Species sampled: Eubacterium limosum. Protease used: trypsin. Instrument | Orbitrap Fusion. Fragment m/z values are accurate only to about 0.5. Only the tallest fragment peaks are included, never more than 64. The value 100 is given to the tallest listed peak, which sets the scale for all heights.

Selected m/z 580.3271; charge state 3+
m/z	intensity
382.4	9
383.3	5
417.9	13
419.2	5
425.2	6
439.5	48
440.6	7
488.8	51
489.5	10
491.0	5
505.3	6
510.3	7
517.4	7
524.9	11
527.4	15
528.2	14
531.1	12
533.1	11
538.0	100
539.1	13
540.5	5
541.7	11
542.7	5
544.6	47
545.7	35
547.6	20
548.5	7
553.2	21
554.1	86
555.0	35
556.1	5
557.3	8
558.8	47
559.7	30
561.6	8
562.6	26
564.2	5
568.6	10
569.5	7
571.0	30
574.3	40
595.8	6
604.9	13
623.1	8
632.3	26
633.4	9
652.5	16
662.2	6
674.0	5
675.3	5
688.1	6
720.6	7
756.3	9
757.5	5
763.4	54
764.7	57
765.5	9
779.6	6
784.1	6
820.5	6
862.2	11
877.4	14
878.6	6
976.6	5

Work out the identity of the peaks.
531.1 is y4 | 632.3 is y5 | 763.4 is y6 | 820.5 is y14²⁺ | 547.6 is y14³⁺ | 877.4 is b8 | 439.5 is b8²⁺ | 976.6 is b9 | 554.1 is b10²⁺ | 604.9 is b11²⁺ | 652.5 is b12-H2O²⁺ | 382.4 is y6²⁺ or b7²⁺ | 574.3 is precursor-H2O³⁺ | 633.4 is y5 M+1 | 878.6 is b8 M+1

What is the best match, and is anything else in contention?
1. VPVRPTNIVMTINER: 99%

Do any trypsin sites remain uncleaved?
Zero missed sites.

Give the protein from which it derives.
Methylmalonyl-CoA mutase (B2M23_04475, A0AAC9QSC6), residues 423 to 437; number of other genes with the same peptide: 2.

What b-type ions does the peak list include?
b8, b9, b10 and b11.

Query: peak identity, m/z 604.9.
The signal at m/z 604.9 is annotated b11²⁺: the first 11 residues (VPVRPTNIVMT), charge 2+.